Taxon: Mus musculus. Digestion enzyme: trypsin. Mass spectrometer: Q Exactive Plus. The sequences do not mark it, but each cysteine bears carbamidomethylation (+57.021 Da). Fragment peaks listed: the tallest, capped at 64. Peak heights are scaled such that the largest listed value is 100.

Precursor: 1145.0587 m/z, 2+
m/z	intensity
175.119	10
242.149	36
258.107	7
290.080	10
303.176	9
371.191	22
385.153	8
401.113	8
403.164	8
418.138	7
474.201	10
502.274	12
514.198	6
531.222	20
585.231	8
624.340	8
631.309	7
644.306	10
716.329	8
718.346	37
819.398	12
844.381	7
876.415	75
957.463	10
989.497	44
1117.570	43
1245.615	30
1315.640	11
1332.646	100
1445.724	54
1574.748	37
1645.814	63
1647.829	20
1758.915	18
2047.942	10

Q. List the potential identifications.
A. LQECIAELSQQLGTSEQAQR
Match confidence: firm, 99%

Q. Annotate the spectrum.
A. 175.119 [y1], 242.149 [b2], 258.107 [int. QE], 290.080 [int. EC], 303.176 [y2], 371.191 [b3], 385.153 [int. ECI-18], 403.164 [int. ECI], 418.138 [int. QEC], 474.201 [int. ECIA], 502.274 [y4], 514.198 [b4-17], 531.222 [b4], 631.309 [y5], 644.306 [b5], 718.346 [y6], 819.398 [y7], 844.381 [b7], 876.415 [y8], 957.463 [b8], 989.497 [y9], 1117.570 [y10], 1245.615 [y11], 1315.640 [y12-17], 1332.646 [y12], 1445.724 [y13], 1574.748 [y14], 1645.814 [y15], 1758.915 [y16], 2047.942 [y18]

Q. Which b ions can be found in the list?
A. b2, b3, b4, b5, b7 and b8.